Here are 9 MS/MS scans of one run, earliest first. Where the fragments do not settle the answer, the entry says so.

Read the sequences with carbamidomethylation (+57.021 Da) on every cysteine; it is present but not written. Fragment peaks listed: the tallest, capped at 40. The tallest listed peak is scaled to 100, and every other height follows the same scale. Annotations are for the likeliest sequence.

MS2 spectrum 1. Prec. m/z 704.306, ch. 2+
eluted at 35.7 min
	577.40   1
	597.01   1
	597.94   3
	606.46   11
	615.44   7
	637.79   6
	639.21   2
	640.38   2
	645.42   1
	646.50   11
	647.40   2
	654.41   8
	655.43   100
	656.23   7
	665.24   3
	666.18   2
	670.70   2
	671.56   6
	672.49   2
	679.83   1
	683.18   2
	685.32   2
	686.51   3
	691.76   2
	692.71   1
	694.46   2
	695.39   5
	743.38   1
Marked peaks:
655.43,p-H3PO4^2+
646.50,y5
665.24,b5
647.40,y5 isotope
Peptide call: SS(ph)RSS(ph)PELTRK - less likely, 35% or S(ph)SRSS(ph)PELTRK - less likely, 25% or SSRS(ph)S(ph)PELTRK - less likely, 10% or SS(ph)RS(ph)SPELTRK - less likely, 10%

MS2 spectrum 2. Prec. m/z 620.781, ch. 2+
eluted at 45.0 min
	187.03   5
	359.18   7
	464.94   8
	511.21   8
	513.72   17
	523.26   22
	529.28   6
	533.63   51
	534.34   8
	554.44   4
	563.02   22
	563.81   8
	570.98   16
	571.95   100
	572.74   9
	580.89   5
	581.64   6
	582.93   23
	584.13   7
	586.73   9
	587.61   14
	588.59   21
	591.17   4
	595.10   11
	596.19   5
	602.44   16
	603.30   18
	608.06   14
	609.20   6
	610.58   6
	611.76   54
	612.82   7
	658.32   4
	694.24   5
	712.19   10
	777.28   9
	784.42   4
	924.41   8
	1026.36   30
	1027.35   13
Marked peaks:
571.95,p-H3PO4^2+
611.76,p-H2O^2+
1026.36,y9
582.93,y5
513.72,y9^2+
1027.35,y9 isotope
712.19,y6
464.94,y9-H3PO4^2+
511.21,b5-H2O
359.18,y3
529.28,b5
187.03,a2
694.24,y6-H2O
784.42,b8-H3PO4
658.32,b6
Peptide call: TISNLEGS(ph)PSR - highly likely, 85%

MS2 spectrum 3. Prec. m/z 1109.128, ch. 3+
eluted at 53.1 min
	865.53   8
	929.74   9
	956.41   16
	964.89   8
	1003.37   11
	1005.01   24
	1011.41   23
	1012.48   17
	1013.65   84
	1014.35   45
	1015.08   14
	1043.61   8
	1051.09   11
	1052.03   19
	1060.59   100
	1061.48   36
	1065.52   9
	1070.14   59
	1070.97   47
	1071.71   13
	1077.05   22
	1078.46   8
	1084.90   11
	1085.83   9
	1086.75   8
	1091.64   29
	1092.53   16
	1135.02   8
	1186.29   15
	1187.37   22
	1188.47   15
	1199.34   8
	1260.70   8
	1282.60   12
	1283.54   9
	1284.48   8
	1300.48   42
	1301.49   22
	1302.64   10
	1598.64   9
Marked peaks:
1013.65,y18^2+
1070.14,y19^2+
1300.48,b12
1187.37,b11
1301.49,b12 isotope
956.41,y8
1188.47,b11 isotope
1282.60,b12-H2O
929.74,y16^2+
1283.54,b12-H2O isotope
Peptide call: QADVADQQTTELPAENGETENQS(ph)PASEEEK - more likely than not, 75% or QADVADQQTTELPAENGETENQSPAS(ph)EEEK - less likely, 15%

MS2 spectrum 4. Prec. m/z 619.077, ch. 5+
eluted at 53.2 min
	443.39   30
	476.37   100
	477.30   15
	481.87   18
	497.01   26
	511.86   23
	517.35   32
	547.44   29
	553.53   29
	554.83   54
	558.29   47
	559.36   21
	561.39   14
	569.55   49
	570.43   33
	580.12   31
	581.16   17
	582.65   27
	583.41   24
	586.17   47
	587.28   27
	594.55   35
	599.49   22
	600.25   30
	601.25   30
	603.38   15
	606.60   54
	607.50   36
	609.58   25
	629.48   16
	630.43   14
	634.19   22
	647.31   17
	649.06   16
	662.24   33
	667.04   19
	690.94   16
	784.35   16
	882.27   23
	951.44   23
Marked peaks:
476.37,y11^2+
558.29,y6
547.44,y13^2+
511.86,y12^2+
882.27,b8
951.44,y11
599.49,p-H3PO4^5+
559.36,y6 isotope
647.31,y15^2+
784.35,b8-H3PO4
629.48,y7
Peptide call: S(ph)EGAAEEQPEPAPAPEQEAAAPGPAAGGEAPK - highly likely, 90%

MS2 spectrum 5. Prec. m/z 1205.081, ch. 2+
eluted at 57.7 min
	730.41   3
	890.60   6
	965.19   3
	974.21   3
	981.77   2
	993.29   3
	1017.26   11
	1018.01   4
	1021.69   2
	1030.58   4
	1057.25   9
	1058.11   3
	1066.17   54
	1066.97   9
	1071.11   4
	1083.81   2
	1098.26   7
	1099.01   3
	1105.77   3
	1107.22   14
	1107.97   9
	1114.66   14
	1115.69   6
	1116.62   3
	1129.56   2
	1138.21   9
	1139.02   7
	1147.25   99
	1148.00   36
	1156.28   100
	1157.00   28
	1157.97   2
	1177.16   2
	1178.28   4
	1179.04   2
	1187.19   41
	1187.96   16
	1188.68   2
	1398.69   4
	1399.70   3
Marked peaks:
1156.28,p-H3PO4^2+
1066.17,y19^2+
1114.66,y20^2+
1017.26,y19-H3PO4^2+
1057.25,y19-H2O^2+
890.60,y16^2+
1398.69,y13
1030.58,y18^2+
1399.70,y13 isotope
730.41,y7
974.21,y17^2+
993.29,b8-H2O
981.77,y18-H3PO4^2+
1188.68,y11
Peptide call: T(ph)PALS(ph)PQRPLTTQQPQSGTLK - highly likely, 90%

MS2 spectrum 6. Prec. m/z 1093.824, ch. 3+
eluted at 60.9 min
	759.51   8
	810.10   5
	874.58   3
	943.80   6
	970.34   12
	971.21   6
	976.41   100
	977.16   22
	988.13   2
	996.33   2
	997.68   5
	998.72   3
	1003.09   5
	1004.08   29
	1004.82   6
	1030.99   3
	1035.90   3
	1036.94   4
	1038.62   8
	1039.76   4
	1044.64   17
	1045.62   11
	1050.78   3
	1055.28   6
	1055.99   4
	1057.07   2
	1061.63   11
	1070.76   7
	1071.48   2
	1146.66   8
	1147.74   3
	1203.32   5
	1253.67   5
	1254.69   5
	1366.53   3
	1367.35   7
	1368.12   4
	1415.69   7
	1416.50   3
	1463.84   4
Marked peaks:
976.41,y26^3+
1004.08,y27-H3PO4^3+
1146.66,y20^2+ or b21^2+
759.51,y13^2+
1038.62,y18^2+
810.10,y14^2+
1253.67,y22^2+
1203.32,y21^2+
1463.84,y26^2+
874.58,y15^2+
1071.48,b10-H2O
Peptide call: GDT(ph)PPPETITDTNLETPSDTERQDQSVQK - highly likely, 90%

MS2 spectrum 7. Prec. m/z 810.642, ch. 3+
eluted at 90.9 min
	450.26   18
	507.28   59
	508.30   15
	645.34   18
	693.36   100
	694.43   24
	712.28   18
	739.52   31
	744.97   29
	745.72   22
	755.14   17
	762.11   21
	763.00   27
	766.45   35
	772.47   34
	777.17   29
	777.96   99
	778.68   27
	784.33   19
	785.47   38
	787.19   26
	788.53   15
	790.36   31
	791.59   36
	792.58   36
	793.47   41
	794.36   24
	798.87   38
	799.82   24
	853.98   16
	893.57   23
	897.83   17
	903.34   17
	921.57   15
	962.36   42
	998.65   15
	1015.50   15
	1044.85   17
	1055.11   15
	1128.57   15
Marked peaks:
693.36,y7
777.96,p-H3PO4^3+
507.28,y5
962.36,b16^2+
763.00,b13-H3PO4^2+
694.43,y7 isotope
893.57,y15^2+
450.26,y4
645.34,b6
903.34,y9-H2O
755.14,b12^2+
897.83,b15^2+
1055.11,b19^2+
921.57,y9
1128.57,b20^2+
508.30,y5 isotope
Peptide call: SNISGWWS(ph)S(ph)DDNLDGEGGAFR - less likely, 25% or S(ph)NIS(ph)GWWSSDDNLDGEGGAFR - less likely, 25% or S(ph)NISGWWS(ph)SDDNLDGEGGAFR - less likely, 10% or SNIS(ph)GWWS(ph)SDDNLDGEGGAFR - less likely, 10%

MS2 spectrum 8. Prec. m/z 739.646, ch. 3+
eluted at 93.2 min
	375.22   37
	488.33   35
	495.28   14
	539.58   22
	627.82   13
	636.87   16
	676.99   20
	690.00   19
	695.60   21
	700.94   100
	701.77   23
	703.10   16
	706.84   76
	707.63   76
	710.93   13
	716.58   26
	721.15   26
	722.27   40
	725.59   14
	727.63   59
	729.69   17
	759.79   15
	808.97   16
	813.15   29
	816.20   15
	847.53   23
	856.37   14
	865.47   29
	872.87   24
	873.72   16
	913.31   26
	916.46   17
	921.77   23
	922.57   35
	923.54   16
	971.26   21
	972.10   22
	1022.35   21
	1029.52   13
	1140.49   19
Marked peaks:
706.84,p-H3PO4^3+
375.22,y3
488.33,y4
865.47,b15^2+
813.15,y14^2+
716.58,y6
872.87,b16-H3PO4^2+
847.53,y7
921.77,b16^2+
539.58,y9^2+
971.26,b17^2+
1022.35,b18^2+
676.99,b12-H2O^2+
1140.49,b10
808.97,b14^2+
636.87,b12-H3PO4^2+
816.20,b15-H3PO4^2+
759.79,b14-H3PO4^2+
495.28,b5-H3PO4
856.37,b8-H3PO4 or b15-H2O^2+
Peptide call: (pyro)-QSLNS(ph)PS(ph)PGETEMDLLVTR - more likely than not, 65% or (pyro)-QS(ph)LNSPS(ph)PGETEMDLLVTR - less likely, 20% or (pyro)-QSLNS(ph)PSPGET(ph)EMDLLVTR - less likely, 5%

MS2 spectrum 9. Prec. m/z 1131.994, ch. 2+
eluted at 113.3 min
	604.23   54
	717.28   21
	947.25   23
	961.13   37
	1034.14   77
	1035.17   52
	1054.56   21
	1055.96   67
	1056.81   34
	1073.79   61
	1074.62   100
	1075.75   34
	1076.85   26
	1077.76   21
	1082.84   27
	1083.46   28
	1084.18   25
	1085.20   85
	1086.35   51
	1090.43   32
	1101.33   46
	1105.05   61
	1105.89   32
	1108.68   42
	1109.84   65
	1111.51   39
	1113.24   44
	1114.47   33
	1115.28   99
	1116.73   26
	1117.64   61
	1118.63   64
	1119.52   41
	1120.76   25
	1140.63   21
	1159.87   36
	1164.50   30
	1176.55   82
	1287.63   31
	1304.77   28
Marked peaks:
1073.79,y10
604.23,y6
1287.63,y12
1083.46,p-H3PO4^2+
717.28,y7
Peptide call: S(ph)SSS(ph)PELQTLQDILGDLGDK - about even, 45% or S(ph)SS(ph)SPELQTLQDILGDLGDK - less likely, 10% or S(ph)S(ph)SSPELQTLQDILGDLGDK - less likely, 10% or SSS(ph)S(ph)PELQTLQDILGDLGDK - less likely, 10%

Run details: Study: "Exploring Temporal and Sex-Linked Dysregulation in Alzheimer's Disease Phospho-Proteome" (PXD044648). The sample originates from Mus musculus. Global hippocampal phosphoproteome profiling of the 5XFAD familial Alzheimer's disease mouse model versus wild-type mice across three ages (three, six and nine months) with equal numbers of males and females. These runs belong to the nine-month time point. Sample conditions: material: hippocampus; time: 9 months of age; extract: TiO2-enriched phosphopeptides. Proteolytic enzyme: trypsin. Acquired on LTQ Orbitrap Elite with CID. Fragment masses are of low resolution, good to about 0.5 m/z.